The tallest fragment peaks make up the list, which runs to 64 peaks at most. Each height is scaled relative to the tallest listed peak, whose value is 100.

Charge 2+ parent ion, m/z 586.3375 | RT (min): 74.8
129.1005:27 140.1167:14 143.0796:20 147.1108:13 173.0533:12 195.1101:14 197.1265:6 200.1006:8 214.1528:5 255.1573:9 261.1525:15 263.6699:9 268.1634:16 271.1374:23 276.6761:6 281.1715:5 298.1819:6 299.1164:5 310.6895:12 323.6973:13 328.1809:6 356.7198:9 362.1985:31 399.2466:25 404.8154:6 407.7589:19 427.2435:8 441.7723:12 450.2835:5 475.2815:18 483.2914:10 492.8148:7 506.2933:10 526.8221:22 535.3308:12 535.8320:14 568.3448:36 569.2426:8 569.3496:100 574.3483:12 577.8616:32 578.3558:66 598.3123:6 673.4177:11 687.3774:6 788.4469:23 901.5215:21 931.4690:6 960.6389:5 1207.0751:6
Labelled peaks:
- y1 +K, 147.11
- y2 +N, 261.15
- y3 +T, 362.20
- y4 +L, 475.28
- y5 +V, 574.35
- y6 +V, 673.42
- y7 +D, 788.45
- y8 +L, 901.52
- b2 +AA, 143.08
- b3 +Q, 271.14
- b6 +LDV, 598.31
- y1-H2O, 129.10
- y9-H2O++, 506.29
- internal-LDV, 328.18
First choice: AAQLDVVLTNK
Posterior probability: 50%
Could also be: AAQLDVVITNK (50%)

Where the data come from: Proteins were subjected to digestion with trypsin. Instrument used: Orbitrap Exploris 480. Fragmentation used: HCD.